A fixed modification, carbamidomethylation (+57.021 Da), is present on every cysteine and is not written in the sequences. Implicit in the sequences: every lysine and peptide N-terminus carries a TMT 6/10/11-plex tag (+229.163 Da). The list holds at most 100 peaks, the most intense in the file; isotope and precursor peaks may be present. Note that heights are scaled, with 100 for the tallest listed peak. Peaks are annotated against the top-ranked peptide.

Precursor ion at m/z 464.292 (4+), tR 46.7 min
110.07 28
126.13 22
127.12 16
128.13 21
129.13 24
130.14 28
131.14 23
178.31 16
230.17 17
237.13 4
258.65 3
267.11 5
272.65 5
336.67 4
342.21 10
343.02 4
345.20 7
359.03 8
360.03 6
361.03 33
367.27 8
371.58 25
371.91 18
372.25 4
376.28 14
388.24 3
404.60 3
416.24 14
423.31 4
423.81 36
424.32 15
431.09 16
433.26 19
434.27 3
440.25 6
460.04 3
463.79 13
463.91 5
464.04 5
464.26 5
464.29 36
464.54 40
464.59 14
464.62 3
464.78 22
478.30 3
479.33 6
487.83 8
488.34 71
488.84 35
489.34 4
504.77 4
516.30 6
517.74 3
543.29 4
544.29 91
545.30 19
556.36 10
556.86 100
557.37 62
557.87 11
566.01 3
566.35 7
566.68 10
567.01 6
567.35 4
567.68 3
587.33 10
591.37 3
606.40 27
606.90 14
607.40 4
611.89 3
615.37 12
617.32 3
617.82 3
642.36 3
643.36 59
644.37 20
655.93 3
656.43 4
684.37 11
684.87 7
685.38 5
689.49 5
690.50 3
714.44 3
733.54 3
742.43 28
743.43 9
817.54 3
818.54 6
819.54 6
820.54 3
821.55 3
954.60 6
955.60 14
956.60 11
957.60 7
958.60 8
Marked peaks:
- 110.07: immonium H
- 126.13: reporter ion
- 127.12: reporter ion
- 128.13: reporter ion
- 129.13: reporter ion
- 130.14: reporter ion
- 131.14: reporter ion
- 230.17: intact tag
- 237.13: internal-VH
- 267.11: internal-HE
- 345.20: b1
- 367.27: y2^2
- 371.58: y5^3
- 371.91: y5^3 iso1
- 372.25: y5^3 iso2
- 376.28: y1
- 388.24: a2
- 404.60: y6^3
- 416.24: b2
- 423.81: y3^2
- 424.32: y3^2 iso1
- 440.25: b6^2
- 460.04: prec-NH3^4
- 464.26: internal-QVVH
- 464.29: prec^4
- 464.54: prec^4 iso1
- 479.33: y4-H2O^2
- 488.34: y4^2
- 488.84: y4^2 iso1
- 489.34: y4^2 iso2
- 504.77: b7^2
- 516.30: a3
- 544.29: b3
- 545.30: b3 iso1
- 556.86: y5^2
- 557.37: y5^2 iso1
- 557.87: y5^2 iso2
- 606.40: y6^2
- 606.90: y6^2 iso1
- 607.40: y6^2 iso2
- 615.37: a4
- 643.36: b4
- 644.37: b4 iso1
- 655.93: y7^2
- 656.43: y7^2 iso1
- 714.44: a5
- 733.54: y2
- 742.43: b5
- 743.43: b5 iso1
Interpretation: DAQVVHELKK
Probability: 99%
Explained intensity: 73%
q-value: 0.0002
Precursor neutral mass: 1853.139 Da

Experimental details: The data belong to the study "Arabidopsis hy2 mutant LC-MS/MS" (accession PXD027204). The sample was taken from Arabidopsis thaliana. Digested with trypsin. MS instrument: Orbitrap Fusion Lumos | fragmentation: HCD.